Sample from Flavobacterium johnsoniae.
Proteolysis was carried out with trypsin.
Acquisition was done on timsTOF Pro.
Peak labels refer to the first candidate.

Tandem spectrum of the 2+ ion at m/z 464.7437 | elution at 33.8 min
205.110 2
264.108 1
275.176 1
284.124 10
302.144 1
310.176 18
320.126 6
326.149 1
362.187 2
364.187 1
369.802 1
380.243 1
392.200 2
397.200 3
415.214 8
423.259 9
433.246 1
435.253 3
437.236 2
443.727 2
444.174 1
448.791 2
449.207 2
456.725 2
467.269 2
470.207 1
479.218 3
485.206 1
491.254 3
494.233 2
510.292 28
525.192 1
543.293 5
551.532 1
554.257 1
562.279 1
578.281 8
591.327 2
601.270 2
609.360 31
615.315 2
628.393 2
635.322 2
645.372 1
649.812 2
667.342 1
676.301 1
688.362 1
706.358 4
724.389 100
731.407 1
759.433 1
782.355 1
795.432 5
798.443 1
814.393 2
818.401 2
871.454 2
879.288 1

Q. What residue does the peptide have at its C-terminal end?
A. It is lysine (K).

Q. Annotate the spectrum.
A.
y2 310.176
y3 423.259
y4 510.292
y5 609.360
y6 724.389
y7 871.454
b3 320.126
int SLY 364.187

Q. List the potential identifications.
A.
1. GFDVSLYK (very strong, 99%)

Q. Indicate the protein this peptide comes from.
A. SusC-like TonB-dependent receptor (Fjoh_0403, A5FMY7), residues 759 to 766.

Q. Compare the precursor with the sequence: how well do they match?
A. Calculated m/z: 464.7424; error: +2.9 ppm.